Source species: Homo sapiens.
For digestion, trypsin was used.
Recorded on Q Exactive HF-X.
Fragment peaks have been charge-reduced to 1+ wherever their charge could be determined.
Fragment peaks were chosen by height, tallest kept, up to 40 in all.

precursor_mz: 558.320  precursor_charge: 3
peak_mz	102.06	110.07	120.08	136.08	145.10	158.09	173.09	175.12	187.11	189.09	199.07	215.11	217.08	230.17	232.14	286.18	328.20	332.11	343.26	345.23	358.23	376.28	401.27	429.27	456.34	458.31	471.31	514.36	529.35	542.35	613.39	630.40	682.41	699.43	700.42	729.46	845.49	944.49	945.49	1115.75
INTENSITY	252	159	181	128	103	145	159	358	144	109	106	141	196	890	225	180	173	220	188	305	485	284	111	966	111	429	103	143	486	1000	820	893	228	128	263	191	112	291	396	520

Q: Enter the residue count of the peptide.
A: The peptide is 14 residues long.

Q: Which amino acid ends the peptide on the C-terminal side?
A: Arginine, i.e. R.

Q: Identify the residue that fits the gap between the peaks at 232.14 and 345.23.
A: The gap comes to 113.09. The residue that fits is leucine or isoleucine (L/I), residue mass 113.08.

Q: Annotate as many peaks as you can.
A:
mz,ion
175.12,y1
232.14,y2
345.23,y3
458.31,y4
529.35,y5
630.40,y6
729.46,y7
358.23,b1
429.27,b2
542.35,b3
613.39,b4
700.42,b5
944.49,b7
158.09,y1-NH3
215.11,y2-NH3
328.20,y3-NH3
682.41,b5-H2O
401.27,a2
514.36,a3
145.10,int TA-CO
173.09,int TA
189.09,int SE-CO
199.07,int SE-H2O
217.08,int SE
286.18,int TAL
332.11,int SED
102.06,imm E
230.17,whole tag

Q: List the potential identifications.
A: [+229.1629]-QALASEDVTALLGR (near certain)

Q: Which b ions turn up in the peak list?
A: b1, b2, b3, b4, b5 and b7.